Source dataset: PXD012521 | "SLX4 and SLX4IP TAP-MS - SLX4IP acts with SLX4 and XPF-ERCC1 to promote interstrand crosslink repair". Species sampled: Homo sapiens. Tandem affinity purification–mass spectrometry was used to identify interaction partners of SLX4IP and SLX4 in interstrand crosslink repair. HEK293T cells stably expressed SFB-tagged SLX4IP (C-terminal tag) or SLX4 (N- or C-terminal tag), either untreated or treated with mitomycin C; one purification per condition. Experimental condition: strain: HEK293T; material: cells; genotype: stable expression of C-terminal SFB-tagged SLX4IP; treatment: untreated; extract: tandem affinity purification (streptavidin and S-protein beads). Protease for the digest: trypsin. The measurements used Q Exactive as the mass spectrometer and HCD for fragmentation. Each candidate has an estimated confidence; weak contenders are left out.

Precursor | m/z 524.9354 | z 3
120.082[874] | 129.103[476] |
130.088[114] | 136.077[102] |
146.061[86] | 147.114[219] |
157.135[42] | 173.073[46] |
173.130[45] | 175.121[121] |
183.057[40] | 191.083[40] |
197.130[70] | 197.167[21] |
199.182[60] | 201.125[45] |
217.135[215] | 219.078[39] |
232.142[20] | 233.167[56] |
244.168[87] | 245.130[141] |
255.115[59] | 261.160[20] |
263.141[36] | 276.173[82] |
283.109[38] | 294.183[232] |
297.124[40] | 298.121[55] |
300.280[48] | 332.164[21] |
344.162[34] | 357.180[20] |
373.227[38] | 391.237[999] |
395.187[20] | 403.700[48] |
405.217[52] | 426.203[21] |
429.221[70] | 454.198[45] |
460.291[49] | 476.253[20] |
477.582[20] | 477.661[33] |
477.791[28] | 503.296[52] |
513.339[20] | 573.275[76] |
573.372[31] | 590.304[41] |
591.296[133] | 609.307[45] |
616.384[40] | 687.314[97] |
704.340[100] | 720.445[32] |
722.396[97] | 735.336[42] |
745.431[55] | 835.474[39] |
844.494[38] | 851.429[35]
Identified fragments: 120.082 is Imm-F, 129.103 is y1-H2O, 130.088 is y1-NH3, 147.114 is y1, 217.135 is internal PF-CO, 233.167 is internal FL-CO, 245.130 is internal PF, 261.160 is internal FL, 276.173 is b2, 294.183 is y2, 332.164 is internal LW[Dioxidation], 344.162 is b6-NH3 2+, 373.227 is y3-H2O, 391.237 is y3, 405.217 is b3, 476.253 is b4, 573.275 is b5-NH3, 591.296 is y4-H2O, 609.307 is y4, 687.314 is b6-NH3, 704.340 is b6, 722.396 is y5
Candidates, best first:
* FKEANNFLW[Dioxidation]PFK, 90%
Molecular formula: C77H105N17O19; Calculated mass: 1571.7773 Da; Precursor mass error: +4.5 ppm; Matched intensity: 68%; Protein: Large ribosomal subunit protein uL30 (RPL7, P18124); Protein positions: 201-212; Species: Homo sapiens; Observed mass: 1571.784 Da; Residues the ladder does not order: F1-K2